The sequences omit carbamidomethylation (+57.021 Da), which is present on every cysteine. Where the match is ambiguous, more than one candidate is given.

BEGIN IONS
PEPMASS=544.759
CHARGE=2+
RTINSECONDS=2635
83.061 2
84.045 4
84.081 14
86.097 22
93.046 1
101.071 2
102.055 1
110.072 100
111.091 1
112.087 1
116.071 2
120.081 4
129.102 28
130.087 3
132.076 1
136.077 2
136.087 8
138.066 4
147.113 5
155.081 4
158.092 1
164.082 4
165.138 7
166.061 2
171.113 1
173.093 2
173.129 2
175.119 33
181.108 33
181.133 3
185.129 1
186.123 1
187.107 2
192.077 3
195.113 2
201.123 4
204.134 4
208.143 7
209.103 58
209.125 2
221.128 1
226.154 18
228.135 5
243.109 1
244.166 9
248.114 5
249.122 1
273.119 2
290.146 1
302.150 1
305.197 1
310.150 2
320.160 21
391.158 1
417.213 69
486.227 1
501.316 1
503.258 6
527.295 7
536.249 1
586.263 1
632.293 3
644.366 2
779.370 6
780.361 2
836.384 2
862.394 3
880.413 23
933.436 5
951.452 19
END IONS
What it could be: {"HATFENVDR": 0.99}
PTMs: none; Elemental formula: C46H69N15O16; Matched intensity: 56%; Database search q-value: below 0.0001; Precursor neutral mass: 1087.503 Da
Interpreted peaks: imm E-H2O (84.045), imm E (102.055), imm H (110.072), imm R-NH3 (112.087), imm F (120.081), int(AT-H2O) (155.081), y1-NH3 (158.092), int(AT) (173.093), y1 (175.119), a2 (181.108), b2 (209.103), int(TF-CO) (221.128), int(TF) (249.122), y2-NH3 (273.119), y2 (290.146), int(ATF-H2O) (302.150), b3 (310.150), int(ATF) (320.160), int(FEN) (391.158), y4-NH3 (486.227), y4 (503.258), precursor-NH3++ (536.249), b5 (586.263), y5 (632.293), y6 (779.370), y7 (880.413), y8-H2O (933.436), y8 (951.452)

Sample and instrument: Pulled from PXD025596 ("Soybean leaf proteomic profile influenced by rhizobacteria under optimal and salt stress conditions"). The sample comes from Glycine max. Sample conditions: material: leaf; setting: growth chamber, vermiculite; time: 28 days after planting. Enzymatic digestion was performed using trypsin. Note that the instrument was Q Exactive HF.